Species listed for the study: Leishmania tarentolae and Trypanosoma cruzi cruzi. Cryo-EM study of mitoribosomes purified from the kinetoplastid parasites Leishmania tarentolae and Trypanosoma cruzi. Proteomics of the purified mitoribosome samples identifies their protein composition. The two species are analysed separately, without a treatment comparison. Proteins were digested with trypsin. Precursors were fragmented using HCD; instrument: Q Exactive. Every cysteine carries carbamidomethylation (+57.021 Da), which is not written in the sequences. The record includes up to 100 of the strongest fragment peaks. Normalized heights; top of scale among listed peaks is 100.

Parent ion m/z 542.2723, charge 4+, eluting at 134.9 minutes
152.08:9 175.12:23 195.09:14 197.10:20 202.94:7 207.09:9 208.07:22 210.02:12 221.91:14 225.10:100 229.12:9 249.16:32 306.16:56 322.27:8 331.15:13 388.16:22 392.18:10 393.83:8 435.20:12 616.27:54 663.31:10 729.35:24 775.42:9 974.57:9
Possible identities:
#1 SHYLDLIDKFRDEVEMR	very strong, 99%
PTMs: none; Chemical formula: C95H148N26O30S; Explained intensity: 69%; Bond coverage: 8 of 16; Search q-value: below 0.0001; Protein's organism: Leishmania tarentolae; Measured neutral mass: 2165.060 Da; Stretches of unproven order: S1-H2, L4-D5, I7-D12, E13-V14
Marked peaks: 175.12 = y1; 197.10 = a2; 207.09 = b2-18; 225.10 = b2; 229.12 = int LD; 306.16 = y2; 388.16 = b3; 392.18 = int YLD; 435.20 = y3; 616.27 = b5; 663.31 = y5; 729.35 = b6